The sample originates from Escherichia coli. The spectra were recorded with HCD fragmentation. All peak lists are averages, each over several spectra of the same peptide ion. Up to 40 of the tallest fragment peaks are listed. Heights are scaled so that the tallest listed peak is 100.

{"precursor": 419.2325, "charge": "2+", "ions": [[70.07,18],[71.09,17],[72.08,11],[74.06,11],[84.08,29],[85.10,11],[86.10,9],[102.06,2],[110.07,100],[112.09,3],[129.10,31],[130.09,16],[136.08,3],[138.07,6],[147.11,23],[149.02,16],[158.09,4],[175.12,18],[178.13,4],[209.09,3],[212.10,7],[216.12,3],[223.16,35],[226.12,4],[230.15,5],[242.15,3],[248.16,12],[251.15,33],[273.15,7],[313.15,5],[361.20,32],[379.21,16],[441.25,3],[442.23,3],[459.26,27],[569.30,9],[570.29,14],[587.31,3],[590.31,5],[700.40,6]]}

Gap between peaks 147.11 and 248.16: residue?
A residue mass of 101.05, that of threonine (T), matches the observed gap of 101.05.

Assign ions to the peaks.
{"y1+ +K": 147.11, "y2+ +T": 248.16, "y4+ +PN": 459.26, "y5+ +Q": 587.31, "y6+ +L": 700.40, "b2+ +HL": 251.15, "b3+ +Q": 379.21, "b5+ +PN": 590.31, "y1-H2O+": 129.10, "y1-NH3+": 130.09, "y2-H2O+": 230.15, "y4-H2O+": 441.25, "y4-NH3+": 442.23, "y5-H2O+": 569.30, "y5-NH3+": 570.29, "b3-H2O+": 361.20, "a2+": 223.16, "internal PN": 212.10, "internal QP": 226.12, "internal LQ": 242.15, "internal PNT": 313.15, "immonium P": 70.07, "immonium T": 74.06, "immonium K-NH3": 84.08, "immonium L/I": 86.10, "immonium H": 110.07}

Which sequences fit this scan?
HLQPNTK [near certain]

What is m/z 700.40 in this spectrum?
The signal at m/z 700.40 is annotated y6+: the last 6 residues (LQPNTK), charge 1+.